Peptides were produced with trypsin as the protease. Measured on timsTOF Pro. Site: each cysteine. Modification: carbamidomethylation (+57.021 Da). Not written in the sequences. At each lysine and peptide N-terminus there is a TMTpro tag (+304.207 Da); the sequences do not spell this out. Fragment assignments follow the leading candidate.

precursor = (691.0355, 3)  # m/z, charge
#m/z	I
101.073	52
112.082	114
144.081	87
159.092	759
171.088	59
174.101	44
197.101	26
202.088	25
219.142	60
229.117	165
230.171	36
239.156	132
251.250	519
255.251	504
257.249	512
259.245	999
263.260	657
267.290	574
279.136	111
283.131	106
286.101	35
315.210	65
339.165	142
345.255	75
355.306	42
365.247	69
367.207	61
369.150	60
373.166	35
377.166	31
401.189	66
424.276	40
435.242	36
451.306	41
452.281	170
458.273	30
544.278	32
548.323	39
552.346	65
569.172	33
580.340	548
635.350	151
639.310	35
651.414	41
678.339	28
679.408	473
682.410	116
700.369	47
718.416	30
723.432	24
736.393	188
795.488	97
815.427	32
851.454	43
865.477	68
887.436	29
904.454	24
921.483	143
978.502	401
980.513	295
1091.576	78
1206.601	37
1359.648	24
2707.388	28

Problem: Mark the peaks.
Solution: y2 (279.136), y3 (435.242), y4 (548.323), y5 (635.350), y6 (736.393), y8 (921.483), y9 (978.502), y10 (1091.576), y11 (1206.601), b1 (452.281), b2 (580.340), b3 (679.408), b4 (865.477), b5 (980.513), y8-NH3 (904.454), a2 (552.346), a3 (651.414), int. TSIR (458.273), immonium W (159.092)

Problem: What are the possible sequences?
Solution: FQVWDLGGQTSIRPY (very high)

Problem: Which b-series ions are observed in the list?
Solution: b1, b2, b3, b4 and b5.

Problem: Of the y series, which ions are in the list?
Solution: y2, y3, y4, y5, y6, y8, y9, y10 and y11.

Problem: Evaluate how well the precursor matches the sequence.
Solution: By calculation the m/z is 691.0359, which means an error of -0.6 ppm.

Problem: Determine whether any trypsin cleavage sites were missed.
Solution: There are none.